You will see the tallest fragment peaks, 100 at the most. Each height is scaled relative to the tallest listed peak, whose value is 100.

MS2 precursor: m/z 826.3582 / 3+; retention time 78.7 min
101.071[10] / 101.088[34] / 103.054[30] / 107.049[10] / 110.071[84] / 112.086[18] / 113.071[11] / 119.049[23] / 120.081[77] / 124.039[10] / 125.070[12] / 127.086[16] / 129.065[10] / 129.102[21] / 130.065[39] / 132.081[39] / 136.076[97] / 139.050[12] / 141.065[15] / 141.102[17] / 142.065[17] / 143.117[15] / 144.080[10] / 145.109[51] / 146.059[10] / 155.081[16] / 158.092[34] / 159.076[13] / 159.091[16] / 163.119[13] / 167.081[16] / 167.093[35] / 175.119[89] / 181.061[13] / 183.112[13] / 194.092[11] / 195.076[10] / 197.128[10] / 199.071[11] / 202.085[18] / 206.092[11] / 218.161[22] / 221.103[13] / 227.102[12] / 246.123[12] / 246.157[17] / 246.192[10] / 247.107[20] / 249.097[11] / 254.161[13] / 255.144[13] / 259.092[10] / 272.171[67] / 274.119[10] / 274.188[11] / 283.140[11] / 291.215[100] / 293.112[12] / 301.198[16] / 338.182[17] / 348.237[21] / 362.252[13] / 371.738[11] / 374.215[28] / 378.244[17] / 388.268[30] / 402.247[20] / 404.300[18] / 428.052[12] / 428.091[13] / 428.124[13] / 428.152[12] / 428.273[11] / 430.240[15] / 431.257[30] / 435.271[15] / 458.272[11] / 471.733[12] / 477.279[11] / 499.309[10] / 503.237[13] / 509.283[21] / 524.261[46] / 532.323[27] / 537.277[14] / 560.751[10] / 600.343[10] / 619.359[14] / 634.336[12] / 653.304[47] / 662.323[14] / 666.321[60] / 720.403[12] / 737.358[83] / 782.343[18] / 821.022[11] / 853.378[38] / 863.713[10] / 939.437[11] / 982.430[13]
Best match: (+144.10)-TQYEAMASSNMHEAEEWYR (prob. 99%)
Mods: an iTRAQ 4-plex tag on the N-terminus
Molecular formula: C103[13C]3H153N28[15N]O36S2
Mass error: -0.7 ppm
Bonds covered: 13 of 18
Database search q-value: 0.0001
Fragment ions: immonium Q at 101.071, immonium H at 110.071, immonium R-NH3 at 112.086, immonium Y at 136.076, intact tag at 145.109, y1-NH3 at 158.092, immonium W at 159.091, y1 at 175.119, a1 at 218.161, b1 at 246.157, y2 at 338.182, b2 at 374.215, a3 at 509.283, y3 at 524.261, b3 at 537.277, y4 at 653.304, b4 at 666.321, b5 at 737.358, y5 at 782.343, y6 at 853.378, b7 at 939.437, y7 at 982.430

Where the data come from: Source species: Homo sapiens. Conditions of this sample: material: brain vessel tissue; groups in itraq mix: control and three intracranial aneurysm subgroups (pooled). Proteolytic enzyme: trypsin. Precursors were fragmented using HCD; instrument: LTQ Orbitrap.